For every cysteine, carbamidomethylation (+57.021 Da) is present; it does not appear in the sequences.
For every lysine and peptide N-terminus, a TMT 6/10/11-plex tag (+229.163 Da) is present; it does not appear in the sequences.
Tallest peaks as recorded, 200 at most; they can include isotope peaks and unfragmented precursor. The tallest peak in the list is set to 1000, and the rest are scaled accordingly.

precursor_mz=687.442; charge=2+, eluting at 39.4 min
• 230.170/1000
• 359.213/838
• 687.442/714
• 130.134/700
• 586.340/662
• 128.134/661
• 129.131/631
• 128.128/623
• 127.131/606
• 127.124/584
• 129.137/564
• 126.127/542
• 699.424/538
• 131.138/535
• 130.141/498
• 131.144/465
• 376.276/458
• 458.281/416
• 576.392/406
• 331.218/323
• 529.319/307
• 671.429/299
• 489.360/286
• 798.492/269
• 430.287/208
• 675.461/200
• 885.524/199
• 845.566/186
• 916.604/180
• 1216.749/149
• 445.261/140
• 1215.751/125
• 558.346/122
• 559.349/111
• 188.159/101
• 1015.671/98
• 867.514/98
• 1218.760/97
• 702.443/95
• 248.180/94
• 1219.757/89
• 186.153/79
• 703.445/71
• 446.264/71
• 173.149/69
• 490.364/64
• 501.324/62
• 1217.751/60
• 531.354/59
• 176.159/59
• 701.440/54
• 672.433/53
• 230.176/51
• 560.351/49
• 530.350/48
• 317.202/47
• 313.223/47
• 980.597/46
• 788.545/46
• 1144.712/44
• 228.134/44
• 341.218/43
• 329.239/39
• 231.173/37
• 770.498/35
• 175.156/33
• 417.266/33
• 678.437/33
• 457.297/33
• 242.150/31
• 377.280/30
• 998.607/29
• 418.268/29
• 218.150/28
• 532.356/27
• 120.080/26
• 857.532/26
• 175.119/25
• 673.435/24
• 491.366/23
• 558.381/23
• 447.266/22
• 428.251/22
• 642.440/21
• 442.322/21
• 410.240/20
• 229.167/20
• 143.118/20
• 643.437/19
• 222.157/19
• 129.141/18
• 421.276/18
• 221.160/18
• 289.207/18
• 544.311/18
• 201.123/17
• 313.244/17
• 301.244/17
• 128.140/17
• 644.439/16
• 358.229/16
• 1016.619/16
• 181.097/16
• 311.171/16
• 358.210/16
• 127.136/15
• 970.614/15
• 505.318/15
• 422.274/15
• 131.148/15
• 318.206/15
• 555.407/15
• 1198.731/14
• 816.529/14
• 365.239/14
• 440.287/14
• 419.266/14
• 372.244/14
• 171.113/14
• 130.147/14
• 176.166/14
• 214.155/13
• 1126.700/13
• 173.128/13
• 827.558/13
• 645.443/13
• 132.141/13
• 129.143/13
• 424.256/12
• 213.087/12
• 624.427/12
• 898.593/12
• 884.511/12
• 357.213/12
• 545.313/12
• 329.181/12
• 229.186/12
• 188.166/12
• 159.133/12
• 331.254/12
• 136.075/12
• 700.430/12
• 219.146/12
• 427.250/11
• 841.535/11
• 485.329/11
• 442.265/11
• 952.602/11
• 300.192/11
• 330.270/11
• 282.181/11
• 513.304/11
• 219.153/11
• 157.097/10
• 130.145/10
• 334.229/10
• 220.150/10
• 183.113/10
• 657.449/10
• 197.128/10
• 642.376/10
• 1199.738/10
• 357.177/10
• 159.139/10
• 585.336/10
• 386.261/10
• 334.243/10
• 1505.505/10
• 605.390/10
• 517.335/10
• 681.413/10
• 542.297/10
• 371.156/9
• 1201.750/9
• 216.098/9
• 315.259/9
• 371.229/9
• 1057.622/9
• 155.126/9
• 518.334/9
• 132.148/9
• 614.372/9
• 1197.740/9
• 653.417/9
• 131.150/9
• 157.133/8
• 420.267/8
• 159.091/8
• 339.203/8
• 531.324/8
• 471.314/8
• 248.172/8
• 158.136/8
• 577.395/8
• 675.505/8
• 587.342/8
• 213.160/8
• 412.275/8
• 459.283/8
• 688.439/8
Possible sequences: {"EVAGLVSLK": "99%"}
Elemental formula: C57[13C]8H114N12[15N]2O17
Theoretical neutral mass: 1372.8695 Da
Bond coverage: 8 of 8
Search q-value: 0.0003
Taxon: Rattus norvegicus
Order taken from the database: none
Assignments: reporter at 126.127, reporter at 127.124, reporter at 127.131, reporter at 127.136, reporter at 128.128, reporter at 128.134, reporter at 128.140, reporter at 129.131, reporter at 129.137, reporter at 129.141, reporter at 129.143, reporter at 130.134, reporter at 130.141, reporter at 130.145, reporter at 130.147, reporter at 131.138, reporter at 131.144, reporter at 131.148, reporter at 131.150, internal VA-CO at 143.118, internal VA at 171.113, internal SL-CO at 173.128, internal SL-H2O at 183.113, internal SL at 201.123, internal LV at 213.160, internal VAG at 228.134, cleaved tag at 230.170, cleaved tag 13C at 231.173, internal AGL at 242.150, internal LVS-H2O at 282.181, internal LVS at 300.192, a1 at 331.218, internal VAGL at 341.218, internal GLVS at 357.213, b1 at 359.213, y1 at 376.276, y1 13C at 377.280, y5-NH3²⁺ at 386.261, a2 at 430.287, b2 at 458.281, b2 13C at 459.283, y2 at 489.360, y2 13C at 490.364, y2 13C2 at 491.366, a3 at 501.324, b3 at 529.319, a4 at 558.346, y3-H2O at 558.381, y3 at 576.392, y3 13C at 577.395, b4 at 586.340, b4 13C at 587.342, y4-H2O at 657.449, a5 at 671.429, a5 13C at 672.433, a5 13C2 at 673.435, y4 at 675.461, prec-H2O²⁺ at 678.437, b5-H2O at 681.413, prec²⁺ at 687.442, b5 at 699.424, b5 13C at 700.430, a6 at 770.498, y5 at 788.545, b6 at 798.492, y6-H2O at 827.558, y6 at 845.566, a7 at 857.532, b7-H2O at 867.514, b7 at 885.524, y7-H2O at 898.593, y7 at 916.604, a8 at 970.614, b8-H2O at 980.597, b8 at 998.607, y8 at 1015.671

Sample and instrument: Source species: Rattus norvegicus. Conditions of this sample: material: whole brain. The digestion used trypsin. Run on Orbitrap Fusion, fragmented with HCD.